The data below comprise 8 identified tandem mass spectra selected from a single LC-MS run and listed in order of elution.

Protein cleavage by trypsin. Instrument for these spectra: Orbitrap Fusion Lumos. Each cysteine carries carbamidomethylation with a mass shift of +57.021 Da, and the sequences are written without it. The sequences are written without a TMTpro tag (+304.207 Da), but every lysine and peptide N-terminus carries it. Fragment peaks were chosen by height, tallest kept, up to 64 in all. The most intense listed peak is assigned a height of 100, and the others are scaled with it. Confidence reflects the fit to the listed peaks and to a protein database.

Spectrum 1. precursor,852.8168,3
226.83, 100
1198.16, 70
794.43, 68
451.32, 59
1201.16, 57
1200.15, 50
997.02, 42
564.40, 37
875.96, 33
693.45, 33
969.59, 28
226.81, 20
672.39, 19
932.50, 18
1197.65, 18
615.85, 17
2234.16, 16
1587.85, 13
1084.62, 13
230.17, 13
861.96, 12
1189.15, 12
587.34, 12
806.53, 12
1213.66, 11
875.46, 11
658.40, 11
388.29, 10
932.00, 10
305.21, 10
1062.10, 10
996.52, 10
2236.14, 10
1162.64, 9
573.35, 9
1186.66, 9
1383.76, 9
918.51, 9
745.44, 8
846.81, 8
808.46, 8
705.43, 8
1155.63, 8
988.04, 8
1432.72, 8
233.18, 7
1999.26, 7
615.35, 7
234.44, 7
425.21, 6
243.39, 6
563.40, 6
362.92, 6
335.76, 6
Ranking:
- EGSKYGIEDYLEIK, 0.99
PTMs: only the fixed ones | Precursor mass error: -0.7 ppm | Precursor neutral mass: 2555.429 Da | Order not fixed by the main ion series: G2-Y5
Labelled peaks:
226.83, 100 "n/a"
1198.16, 70 "n/a"
794.43, 68 "b9^2"
451.32, 59 "y1"
1201.16, 57 "n/a"
1200.15, 50 "n/a"
997.02, 42 "b12^2"
564.40, 37 "y2"
875.96, 33 "b10^2"
693.45, 33 "y3"
969.59, 28 "y5"
226.81, 20 "n/a"
672.39, 19 "b7^2"
932.50, 18 "b11^2"
1197.65, 18 "n/a"
615.85, 17 "b6^2"
2234.16, 16 "n/a"
1587.85, 13 "b9"
1084.62, 13 "y6"
230.17, 13 "n/a"
861.96, 12 "n/a"
1189.15, 12 "n/a"
587.34, 12 "b5^2"
806.53, 12 "y4"
1213.66, 11 "y7"
875.46, 11 "n/a"
658.40, 11 "n/a"
388.29, 10 "n/a"
932.00, 10 "n/a"
305.21, 10 "intact tag"
1062.10, 10 "y13^2"
996.52, 10 "n/a"
2236.14, 10 "n/a"
1162.64, 9 "n/a"
573.35, 9 "n/a"
1186.66, 9 "n/a"
1383.76, 9 "y9"
918.51, 9 "n/a"
745.44, 8 "n/a"
846.81, 8 "prec-H2O^3"
808.46, 8 "n/a"
705.43, 8 "n/a"
1155.63, 8 "n/a"
988.04, 8 "n/a"
1432.72, 8 "n/a"
233.18, 7 "n/a"
1999.26, 7 "n/a"
615.35, 7 "n/a"
234.44, 7 "n/a"
425.21, 6 "n/a"
243.39, 6 "n/a"
563.40, 6 "n/a"
362.92, 6 "n/a"
335.76, 6 "n/a"

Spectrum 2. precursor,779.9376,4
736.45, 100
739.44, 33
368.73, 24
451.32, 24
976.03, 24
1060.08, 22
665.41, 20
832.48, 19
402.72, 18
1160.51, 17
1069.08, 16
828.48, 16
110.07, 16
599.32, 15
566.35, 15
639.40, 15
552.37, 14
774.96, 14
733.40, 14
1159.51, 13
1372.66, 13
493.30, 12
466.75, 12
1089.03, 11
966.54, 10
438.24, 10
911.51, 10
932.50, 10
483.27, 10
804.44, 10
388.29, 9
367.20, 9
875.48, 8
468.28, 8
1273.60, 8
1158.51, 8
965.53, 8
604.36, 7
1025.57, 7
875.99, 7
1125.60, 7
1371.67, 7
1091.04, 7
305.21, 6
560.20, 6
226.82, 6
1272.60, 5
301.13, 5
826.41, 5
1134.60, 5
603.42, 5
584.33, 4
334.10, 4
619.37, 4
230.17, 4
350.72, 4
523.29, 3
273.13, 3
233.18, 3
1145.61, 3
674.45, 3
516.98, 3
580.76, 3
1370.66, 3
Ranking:
- DALEAAGLKADSAEVSMIPSTK, 0.99
PTMs: only the fixed ones | Precursor mass error: -1.4 ppm | Precursor neutral mass: 3115.721 Da | Order not fixed by the main ion series: D1-L3, L8-K9
Labelled peaks:
736.45, 100 "y4"
739.44, 33 "b9^2"
368.73, 24 "y4^2"
451.32, 24 "y1"
976.03, 24 "b14^2"
1060.08, 22 "b16-H2O^2"
665.41, 20 "n/a"
832.48, 19 "b11^2"
402.72, 18 "n/a"
1160.51, 17 "n/a"
1069.08, 16 "b16^2"
828.48, 16 "n/a"
110.07, 16 "n/a"
599.32, 15 "n/a"
566.35, 15 "n/a"
639.40, 15 "y3"
552.37, 14 "y2"
774.96, 14 "b10^2"
733.40, 14 "b4"
1159.51, 13 "n/a"
1372.66, 13 "n/a"
493.30, 12 "n/a"
466.75, 12 "n/a"
1089.03, 11 "n/a"
966.54, 10 "n/a"
438.24, 10 "n/a"
911.51, 10 "b13^2"
932.50, 10 "b7"
483.27, 10 "n/a"
804.44, 10 "b5"
388.29, 9 "n/a"
367.20, 9 "n/a"
875.48, 8 "b6"
468.28, 8 "n/a"
1273.60, 8 "n/a"
1158.51, 8 "n/a"
965.53, 8 "n/a"
604.36, 7 "b3"
1025.57, 7 "b15^2"
875.99, 7 "b12^2"
1125.60, 7 "b17-H2O^2"
1371.67, 7 "n/a"
1091.04, 7 "n/a"
305.21, 6 "intact tag"
560.20, 6 "n/a"
226.82, 6 "n/a"
1272.60, 5 "n/a"
301.13, 5 "n/a"
826.41, 5 "n/a"
1134.60, 5 "b17^2"
603.42, 5 "internal GLK"
584.33, 4 "n/a"
334.10, 4 "n/a"
619.37, 4 "internal KAD"
230.17, 4 "n/a"
350.72, 4 "n/a"
523.29, 3 "n/a"
273.13, 3 "n/a"
233.18, 3 "n/a"
1145.61, 3 "n/a"
674.45, 3 "internal AGLK"
516.98, 3 "n/a"
580.76, 3 "n/a"
1370.66, 3 "n/a"
Likely also present: YMPESMDIVHYVDK (3+), giving 566.35 -> y2, 599.32 -> b2, 665.41 -> y3, 828.48 -> y4, 965.53 -> y5, 1158.51 -> b7, 1370.66 -> b9

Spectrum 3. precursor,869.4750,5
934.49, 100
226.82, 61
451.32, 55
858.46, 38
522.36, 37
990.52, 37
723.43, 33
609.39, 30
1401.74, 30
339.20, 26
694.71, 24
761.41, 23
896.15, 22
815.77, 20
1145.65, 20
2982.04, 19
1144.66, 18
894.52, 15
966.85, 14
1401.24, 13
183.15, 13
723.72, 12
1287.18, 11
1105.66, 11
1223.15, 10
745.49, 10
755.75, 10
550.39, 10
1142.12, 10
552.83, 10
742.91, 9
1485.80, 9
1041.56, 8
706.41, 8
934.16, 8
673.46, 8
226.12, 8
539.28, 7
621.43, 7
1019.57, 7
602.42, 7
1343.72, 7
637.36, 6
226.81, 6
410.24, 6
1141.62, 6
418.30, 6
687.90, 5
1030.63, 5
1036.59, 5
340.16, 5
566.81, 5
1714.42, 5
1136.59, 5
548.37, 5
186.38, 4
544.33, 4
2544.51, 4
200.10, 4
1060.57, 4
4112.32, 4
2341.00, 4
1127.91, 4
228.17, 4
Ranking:
- RNFIEGDKVNQGDSLYQIDPAPLQAELNSAK, 0.99
PTMs: only the fixed ones | Precursor mass error: +0.2 ppm | Precursor neutral mass: 4342.339 Da | Order not fixed by the main ion series: R1-D7, K8-Q11, G12-D13, P22-L23, A25-L27
Labelled peaks:
934.49, 100 "b19^3"
226.82, 61 "n/a"
451.32, 55 "y1"
858.46, 38 "b17^3"
522.36, 37 "y2"
990.52, 37 "b21^3"
723.43, 33 "y4"
609.39, 30 "y3"
1401.74, 30 "b19^2 M+1"
339.20, 26 "internal PLQ"
694.71, 24 "b13^3"
761.41, 23 "b15^3"
896.15, 22 "b18^3"
815.77, 20 "b16^3"
1145.65, 20 "n/a"
2982.04, 19 "n/a"
1144.66, 18 "n/a"
894.52, 15 "n/a"
966.85, 14 "b20^3"
1401.24, 13 "b19^2"
183.15, 13 "n/a"
723.72, 12 "b14^3"
1287.18, 11 "b17^2"
1105.66, 11 "n/a"
1223.15, 10 "b16^2"
745.49, 10 "n/a"
755.75, 10 "n/a"
550.39, 10 "n/a"
1142.12, 10 "b15^2 M+1"
552.83, 10 "n/a"
742.91, 9 "n/a"
1485.80, 9 "n/a"
1041.56, 8 "b13^2"
706.41, 8 "y4-NH3"
934.16, 8 "n/a"
673.46, 8 "n/a"
226.12, 8 "n/a"
539.28, 7 "internal PLQAE"
621.43, 7 "n/a"
1019.57, 7 "y7-NH3"
602.42, 7 "n/a"
1343.72, 7 "b18^2"
637.36, 6 "b11^3"
226.81, 6 "n/a"
410.24, 6 "internal APLQ"
1141.62, 6 "b15^2"
418.30, 6 "n/a"
687.90, 5 "y10^2"
1030.63, 5 "n/a"
1036.59, 5 "y7"
340.16, 5 "n/a"
566.81, 5 "n/a"
1714.42, 5 "n/a"
1136.59, 5 "b7"
548.37, 5 "n/a"
186.38, 4 "n/a"
544.33, 4 "n/a"
2544.51, 4 "n/a"
200.10, 4 "internal QA"
1060.57, 4 "b23^3"
4112.32, 4 "n/a"
2341.00, 4 "n/a"
1127.91, 4 "n/a"
228.17, 4 "n/a"

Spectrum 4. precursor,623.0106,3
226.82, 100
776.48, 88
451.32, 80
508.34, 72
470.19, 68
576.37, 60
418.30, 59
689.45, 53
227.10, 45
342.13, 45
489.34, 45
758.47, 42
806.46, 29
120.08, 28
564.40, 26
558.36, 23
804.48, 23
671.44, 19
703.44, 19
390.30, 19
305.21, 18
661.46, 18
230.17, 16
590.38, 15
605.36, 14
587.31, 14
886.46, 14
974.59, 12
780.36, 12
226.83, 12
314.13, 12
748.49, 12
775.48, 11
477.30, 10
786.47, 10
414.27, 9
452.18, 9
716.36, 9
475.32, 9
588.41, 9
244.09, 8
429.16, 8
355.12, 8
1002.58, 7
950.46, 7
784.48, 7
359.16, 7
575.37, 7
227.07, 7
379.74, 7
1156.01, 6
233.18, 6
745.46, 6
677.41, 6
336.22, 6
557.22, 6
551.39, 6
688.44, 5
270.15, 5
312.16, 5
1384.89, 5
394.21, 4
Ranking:
- LGLDTLGIETVERM[Oxidation], 0.90
PTMs: oxidation on M14 | Precursor mass error: +0.4 ppm | Precursor neutral mass: 1866.010 Da | Order not fixed by the main ion series: E9-M14
Labelled peaks:
226.82, 100 "n/a"
776.48, 88 "a5"
451.32, 80 "n/a"
508.34, 72 "n/a"
470.19, 68 "n/a"
576.37, 60 "n/a"
418.30, 59 "b1"
689.45, 53 "n/a"
227.10, 45 "n/a"
342.13, 45 "n/a"
489.34, 45 "n/a"
758.47, 42 "n/a"
806.46, 29 "n/a"
120.08, 28 "n/a"
564.40, 26 "n/a"
558.36, 23 "n/a"
804.48, 23 "b5"
671.44, 19 "n/a"
703.44, 19 "b4"
390.30, 19 "a1"
305.21, 18 "intact tag"
661.46, 18 "n/a"
230.17, 16 "n/a"
590.38, 15 "n/a"
605.36, 14 "n/a"
587.31, 14 "y5-CH4SO"
886.46, 14 "y8-CH4SO"
974.59, 12 "b7"
780.36, 12 "y6"
226.83, 12 "n/a"
314.13, 12 "n/a"
748.49, 12 "n/a"
775.48, 11 "n/a"
477.30, 10 "n/a"
786.47, 10 "b5-H2O"
414.27, 9 "n/a"
452.18, 9 "n/a"
716.36, 9 "y13-H2O^2"
475.32, 9 "b2"
588.41, 9 "b3"
244.09, 8 "n/a"
429.16, 8 "n/a"
355.12, 8 "n/a"
1002.58, 7 "n/a"
950.46, 7 "y8"
784.48, 7 "n/a"
359.16, 7 "n/a"
575.37, 7 "n/a"
227.07, 7 "n/a"
379.74, 7 "n/a"
1156.01, 6 "n/a"
233.18, 6 "n/a"
745.46, 6 "n/a"
677.41, 6 "n/a"
336.22, 6 "n/a"
557.22, 6 "n/a"
551.39, 6 "n/a"
688.44, 5 "n/a"
270.15, 5 "n/a"
312.16, 5 "n/a"
1384.89, 5 "n/a"
394.21, 4 "n/a"

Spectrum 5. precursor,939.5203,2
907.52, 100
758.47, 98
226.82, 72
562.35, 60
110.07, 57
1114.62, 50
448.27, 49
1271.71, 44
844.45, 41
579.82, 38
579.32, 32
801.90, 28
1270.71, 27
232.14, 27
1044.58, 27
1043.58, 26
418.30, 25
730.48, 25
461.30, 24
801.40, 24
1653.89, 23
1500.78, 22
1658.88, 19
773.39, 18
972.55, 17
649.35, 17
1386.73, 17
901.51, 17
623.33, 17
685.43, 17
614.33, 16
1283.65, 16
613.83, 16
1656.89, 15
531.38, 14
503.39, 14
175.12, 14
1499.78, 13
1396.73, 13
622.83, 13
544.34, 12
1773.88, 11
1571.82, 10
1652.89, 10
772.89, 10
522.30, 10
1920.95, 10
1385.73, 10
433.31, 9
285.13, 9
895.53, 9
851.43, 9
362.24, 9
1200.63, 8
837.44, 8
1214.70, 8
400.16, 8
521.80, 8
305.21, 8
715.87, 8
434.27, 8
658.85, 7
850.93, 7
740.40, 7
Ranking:
- LIM[Oxidation]GLADGEVLVDGR, 0.90
PTMs: oxidation on M3 | Precursor mass error: +0.4 ppm | Precursor neutral mass: 1877.026 Da | Order not fixed by the main ion series: G4-D7, G8-D13
Labelled peaks:
907.52, 100 "prec-CH4SO^2"
758.47, 98 "n/a"
226.82, 72 "n/a"
562.35, 60 "n/a"
110.07, 57 "n/a"
1114.62, 50 "n/a"
448.27, 49 "n/a"
1271.71, 44 "n/a"
844.45, 41 "y8"
579.82, 38 "n/a"
579.32, 32 "n/a"
801.90, 28 "n/a"
1270.71, 27 "n/a"
232.14, 27 "y2"
1044.58, 27 "n/a"
1043.58, 26 "n/a"
418.30, 25 "b1"
730.48, 25 "n/a"
461.30, 24 "n/a"
801.40, 24 "n/a"
1653.89, 23 "n/a"
1500.78, 22 "n/a"
1658.88, 19 "n/a"
773.39, 18 "n/a"
972.55, 17 "n/a"
649.35, 17 "n/a"
1386.73, 17 "n/a"
901.51, 17 "n/a"
623.33, 17 "n/a"
685.43, 17 "n/a"
614.33, 16 "n/a"
1283.65, 16 "y13-CH4SO"
613.83, 16 "n/a"
1656.89, 15 "n/a"
531.38, 14 "b2"
503.39, 14 "a2"
175.12, 14 "y1"
1499.78, 13 "n/a"
1396.73, 13 "y14-CH4SO"
622.83, 13 "n/a"
544.34, 12 "n/a"
1773.88, 11 "n/a"
1571.82, 10 "n/a"
1652.89, 10 "n/a"
772.89, 10 "n/a"
522.30, 10 "n/a"
1920.95, 10 "n/a"
1385.73, 10 "n/a"
433.31, 9 "n/a"
285.13, 9 "n/a"
895.53, 9 "n/a"
851.43, 9 "n/a"
362.24, 9 "n/a"
1200.63, 8 "y12"
837.44, 8 "n/a"
1214.70, 8 "n/a"
400.16, 8 "n/a"
521.80, 8 "n/a"
305.21, 8 "intact tag"
715.87, 8 "n/a"
434.27, 8 "n/a"
658.85, 7 "n/a"
850.93, 7 "n/a"
740.40, 7 "n/a"
Likely also present: GVTPVHFDSANDGVAAASEAVNLLR (3+), giving 461.30 -> b2, 562.35 -> b3, 685.43 -> y6, 758.47 -> b5, 895.53 -> b6, 901.51 -> y8, 972.55 -> y9, 1043.58 -> y10, 1114.62 -> y11, 1270.71 -> y13, 1385.73 -> y14, 1499.78 -> y15

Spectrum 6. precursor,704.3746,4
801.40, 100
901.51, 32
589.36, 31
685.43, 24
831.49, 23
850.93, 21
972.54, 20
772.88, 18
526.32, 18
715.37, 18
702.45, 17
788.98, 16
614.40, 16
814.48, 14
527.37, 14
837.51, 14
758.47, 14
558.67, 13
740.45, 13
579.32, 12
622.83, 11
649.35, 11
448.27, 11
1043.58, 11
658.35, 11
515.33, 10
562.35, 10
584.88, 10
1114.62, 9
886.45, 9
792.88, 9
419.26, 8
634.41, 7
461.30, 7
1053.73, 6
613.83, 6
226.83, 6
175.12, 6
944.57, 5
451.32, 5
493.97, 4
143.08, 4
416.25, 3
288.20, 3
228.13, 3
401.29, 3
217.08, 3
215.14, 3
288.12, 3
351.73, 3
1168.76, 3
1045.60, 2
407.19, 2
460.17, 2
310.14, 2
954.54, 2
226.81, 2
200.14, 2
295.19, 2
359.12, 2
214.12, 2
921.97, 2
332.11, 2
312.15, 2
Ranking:
- GVTPVHFDSANDGVAAASEAVNLLR, 0.99
PTMs: only the fixed ones | Precursor mass error: +2.1 ppm | Precursor neutral mass: 2813.469 Da | Order not fixed by the main ion series: G1-V2, P4-V5, F7-D8
Labelled peaks:
801.40, 100 "b13^2"
901.51, 32 "y8"
589.36, 31 "n/a"
685.43, 24 "y6"
831.49, 23 "n/a"
850.93, 21 "b14^2"
972.54, 20 "y9"
772.88, 18 "b12^2"
526.32, 18 "n/a"
715.37, 18 "b11^2"
702.45, 17 "n/a"
788.98, 16 "n/a"
614.40, 16 "y5"
814.48, 14 "y7"
527.37, 14 "n/a"
837.51, 14 "n/a"
758.47, 14 "b5"
558.67, 13 "n/a"
740.45, 13 "b5-H2O"
579.32, 12 "b8^2"
622.83, 11 "b9^2"
649.35, 11 "b10-H2O^2"
448.27, 11 "b6^2"
1043.58, 11 "y10"
658.35, 11 "b10^2"
515.33, 10 "y4"
562.35, 10 "b3"
584.88, 10 "n/a"
1114.62, 9 "y11"
886.45, 9 "b15^2"
792.88, 9 "b13-NH3^2"
419.26, 8 "n/a"
634.41, 7 "n/a"
461.30, 7 "b2"
1053.73, 6 "n/a"
613.83, 6 "b9-H2O^2"
226.83, 6 "n/a"
175.12, 6 "y1"
944.57, 5 "n/a"
451.32, 5 "n/a"
493.97, 4 "n/a"
143.08, 4 "internal AA"
416.25, 3 "n/a"
288.20, 3 "y2"
228.13, 3 "internal NL"
401.29, 3 "y3"
217.08, 3 "internal SE"
215.14, 3 "n/a"
288.12, 3 "internal ASE"
351.73, 3 "n/a"
1168.76, 3 "n/a"
1045.60, 2 "n/a"
407.19, 2 "n/a"
460.17, 2 "n/a"
310.14, 2 "n/a"
954.54, 2 "y9-H2O"
226.81, 2 "n/a"
200.14, 2 "internal NL-CO"
295.19, 2 "n/a"
359.12, 2 "n/a"
214.12, 2 "internal VN"
921.97, 2 "b16^2"
332.11, 2 "n/a"
312.15, 2 "n/a"

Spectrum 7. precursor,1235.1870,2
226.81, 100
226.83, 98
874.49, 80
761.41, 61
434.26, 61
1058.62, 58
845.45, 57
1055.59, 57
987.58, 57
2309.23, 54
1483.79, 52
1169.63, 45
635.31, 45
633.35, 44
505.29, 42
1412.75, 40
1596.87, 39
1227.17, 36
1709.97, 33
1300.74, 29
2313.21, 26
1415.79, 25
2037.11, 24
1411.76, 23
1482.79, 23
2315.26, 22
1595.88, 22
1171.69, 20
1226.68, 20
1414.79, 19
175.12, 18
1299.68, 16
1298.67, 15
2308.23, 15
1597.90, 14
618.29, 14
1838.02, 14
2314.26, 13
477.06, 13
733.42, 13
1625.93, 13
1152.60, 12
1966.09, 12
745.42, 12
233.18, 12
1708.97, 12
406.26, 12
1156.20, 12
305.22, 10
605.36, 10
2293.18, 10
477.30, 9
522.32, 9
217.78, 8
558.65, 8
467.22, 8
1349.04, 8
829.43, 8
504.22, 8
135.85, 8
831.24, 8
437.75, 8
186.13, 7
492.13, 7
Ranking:
- EAQQLLALENPLPLPAYER, 0.99
PTMs: only the fixed ones | Precursor mass error: -0.2 ppm | Precursor neutral mass: 2468.359 Da | Order not fixed by the main ion series: P11-L12, P13-L14, P15-A16, Y17-E18
Labelled peaks:
226.81, 100 "n/a"
226.83, 98 "n/a"
874.49, 80 "b5"
761.41, 61 "b4"
434.26, 61 "b1"
1058.62, 58 "b7"
845.45, 57 "y7"
1055.59, 57 "y9"
987.58, 57 "b6"
2309.23, 54 "n/a"
1483.79, 52 "n/a"
1169.63, 45 "y10"
635.31, 45 "y5"
633.35, 44 "b3"
505.29, 42 "b2"
1412.75, 40 "y12 M+1"
1596.87, 39 "n/a"
1227.17, 36 "prec-NH3^2 M+1"
1709.97, 33 "n/a"
1300.74, 29 "b9"
2313.21, 26 "n/a"
1415.79, 25 "b10 M+1"
2037.11, 24 "n/a"
1411.76, 23 "y12"
1482.79, 23 "y13"
2315.26, 22 "n/a"
1595.88, 22 "y14"
1171.69, 20 "b8"
1226.68, 20 "prec-NH3^2"
1414.79, 19 "b10"
175.12, 18 "y1"
1299.68, 16 "y11 M+1"
1298.67, 15 "y11"
2308.23, 15 "n/a"
1597.90, 14 "n/a"
618.29, 14 "y5-NH3"
1838.02, 14 "n/a"
2314.26, 13 "n/a"
477.06, 13 "n/a"
733.42, 13 "a4"
1625.93, 13 "n/a"
1152.60, 12 "y10-NH3"
1966.09, 12 "n/a"
745.42, 12 "n/a"
233.18, 12 "n/a"
1708.97, 12 "y15"
406.26, 12 "a1"
1156.20, 12 "n/a"
305.22, 10 "intact tag"
605.36, 10 "a3"
2293.18, 10 "n/a"
477.30, 9 "a2"
522.32, 9 "n/a"
217.78, 8 "n/a"
558.65, 8 "n/a"
467.22, 8 "y3"
1349.04, 8 "n/a"
829.43, 8 "n/a"
504.22, 8 "n/a"
135.85, 8 "n/a"
831.24, 8 "n/a"
437.75, 8 "n/a"
186.13, 7 "n/a"
492.13, 7 "n/a"

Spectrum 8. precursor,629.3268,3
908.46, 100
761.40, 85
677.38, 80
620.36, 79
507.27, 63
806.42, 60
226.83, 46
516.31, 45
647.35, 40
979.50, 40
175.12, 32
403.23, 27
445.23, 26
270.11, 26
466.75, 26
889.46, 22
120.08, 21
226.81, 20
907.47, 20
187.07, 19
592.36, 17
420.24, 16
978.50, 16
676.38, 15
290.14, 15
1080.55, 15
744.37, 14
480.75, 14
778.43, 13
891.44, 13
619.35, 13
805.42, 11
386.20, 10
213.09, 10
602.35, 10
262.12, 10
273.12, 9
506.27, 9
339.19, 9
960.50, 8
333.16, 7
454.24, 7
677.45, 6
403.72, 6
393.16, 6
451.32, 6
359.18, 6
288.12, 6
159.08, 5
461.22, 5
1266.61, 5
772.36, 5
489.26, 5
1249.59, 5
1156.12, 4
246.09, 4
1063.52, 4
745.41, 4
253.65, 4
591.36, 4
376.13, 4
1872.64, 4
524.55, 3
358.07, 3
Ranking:
- DSLGETAFNMLLDR, 0.99
PTMs: only the fixed ones | Precursor mass error: +0.5 ppm | Precursor neutral mass: 1884.959 Da | Order not fixed by the main ion series: none
Labelled peaks:
908.46, 100 "y7"
761.40, 85 "y6"
677.38, 80 "b4"
620.36, 79 "b3"
507.27, 63 "b2"
806.42, 60 "b5"
226.83, 46 "n/a"
516.31, 45 "y4"
647.35, 40 "y5"
979.50, 40 "y8"
175.12, 32 "y1"
403.23, 27 "y3"
445.23, 26 "n/a"
270.11, 26 "internal GET-H2O"
466.75, 26 "n/a"
889.46, 22 "b6-H2O"
120.08, 21 "imm F"
226.81, 20 "n/a"
907.47, 20 "b6"
187.07, 19 "internal GE"
592.36, 17 "a3"
420.24, 16 "b1"
978.50, 16 "b7"
676.38, 15 "n/a"
290.14, 15 "y2"
1080.55, 15 "y9"
744.37, 14 "y6-NH3"
480.75, 14 "n/a"
778.43, 13 "a5"
891.44, 13 "y7-NH3"
619.35, 13 "n/a"
805.42, 11 "n/a"
386.20, 10 "y3-NH3"
213.09, 10 "n/a"
602.35, 10 "b3-H2O"
262.12, 10 "internal FN"
273.12, 9 "y2-NH3"
506.27, 9 "n/a"
339.19, 9 "n/a"
960.50, 8 "b7-H2O"
333.16, 7 "internal AFN"
454.24, 7 "n/a"
677.45, 6 "n/a"
403.72, 6 "n/a"
393.16, 6 "internal FNM"
451.32, 6 "n/a"
359.18, 6 "internal NML"
288.12, 6 "internal GET"
159.08, 5 "internal GE-CO"
461.22, 5 "n/a"
1266.61, 5 "y11"
772.36, 5 "n/a"
489.26, 5 "b2-H2O"
1249.59, 5 "y11-NH3"
1156.12, 4 "n/a"
246.09, 4 "internal NM"
1063.52, 4 "y9-NH3"
745.41, 4 "n/a"
253.65, 4 "n/a"
591.36, 4 "n/a"
376.13, 4 "n/a"
1872.64, 4 "n/a"
524.55, 3 "n/a"
358.07, 3 "n/a"